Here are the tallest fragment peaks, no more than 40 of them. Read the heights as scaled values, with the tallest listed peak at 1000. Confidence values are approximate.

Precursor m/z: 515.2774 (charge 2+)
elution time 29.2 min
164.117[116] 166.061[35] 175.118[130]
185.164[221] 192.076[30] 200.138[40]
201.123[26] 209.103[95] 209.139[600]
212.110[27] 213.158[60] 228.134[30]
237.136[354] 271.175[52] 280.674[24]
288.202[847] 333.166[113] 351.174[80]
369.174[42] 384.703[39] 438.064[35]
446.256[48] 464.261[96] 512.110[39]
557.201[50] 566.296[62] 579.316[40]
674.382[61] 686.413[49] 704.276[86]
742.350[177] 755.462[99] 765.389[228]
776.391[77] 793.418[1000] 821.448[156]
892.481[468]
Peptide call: HVNIYDLR
Estimated confidence: secure, 99%
PTMs: none
Chemical formula: C46H72N14O13
Calculated monoisotopic mass: 1028.5403 Da
Precursor error: -0.1 ppm
Intensity explained: 73%
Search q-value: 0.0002
Observed mass: 1028.540 Da
Peaks accounted for:
164.117[116][?] 166.061[35][?] 175.118[130][y(1)]
185.164[221][?] 192.076[30][?] 200.138[40][internal-NI-CO]
201.123[26][?] 209.103[95][?] 209.139[600][a(2)]
212.110[27][?] 213.158[60][?] 228.134[30][internal-NI]
237.136[354][b(2)] 271.175[52][y(2)-NH3] 280.674[24][?]
288.202[847][y(2)] 333.166[113][b(3)-H2O] 351.174[80][b(3)]
369.174[42][?] 384.703[39][?] 438.064[35][?]
446.256[48][b(4)-H2O] 464.261[96][b(4)] 512.110[39][?]
557.201[50][?] 566.296[62][y(4)] 579.316[40][?]
674.382[61][?] 686.413[49][?] 704.276[86][?]
742.350[177][b(6)] 755.462[99][?] 765.389[228][?]
776.391[77][y(6)-NH3] 793.418[1000][y(6)] 821.448[156][?]
892.481[468][y(7)]

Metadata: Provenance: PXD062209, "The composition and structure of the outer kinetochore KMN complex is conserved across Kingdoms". The sample material stems from Arabidopsis thaliana. Sample conditions: material: cell suspension culture; extract: GSrhino affinity purification, on-bead digest. Digestion: trypsin. The instrument was Q Exactive.